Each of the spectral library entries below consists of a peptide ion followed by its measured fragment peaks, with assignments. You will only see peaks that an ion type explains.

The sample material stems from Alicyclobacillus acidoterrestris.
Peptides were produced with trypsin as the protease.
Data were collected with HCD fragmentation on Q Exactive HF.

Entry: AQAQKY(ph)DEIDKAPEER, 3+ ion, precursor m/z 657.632
175.119	14	y(1)
183.076	21	b(2)-17
200.103	44	b(2)
244.129	12	internal DK
265.632	6	y(4)^2
271.140	13	b(3)
304.161	28	y(2)
365.198	11	y(6)^2
422.712	8	y(7)^2
513.230	5	y(4)-17
530.257	100	y(4)
534.771	5	y(9)-18^2
543.774	6	y(9)^2
571.229	6	internal AQKY(ph)
591.268	7	y(14)^3
591.603	10	y(14)^3 M+1
601.294	63	y(5)
651.963	8	precursor-17^3
677.290	5	b(11)-17^2
721.323	5	b(12)^2
721.824	7	b(12)^2 M+1
722.803	10	y(11)^2
729.390	34	y(6)
786.850	15	y(12)^2
834.368	6	b(14)^2
842.371	14	y(13)-17^2
844.415	42	y(7)
885.352	7	b(7)
886.404	28	y(14)^2
886.901	35	y(14)^2 M+1
957.497	7	y(8)
1014.391	20	b(8)
1086.535	4	y(9)
1127.477	8	b(9)
1201.576	5	y(10)
1242.507	19	b(10)
Confidence: 0.99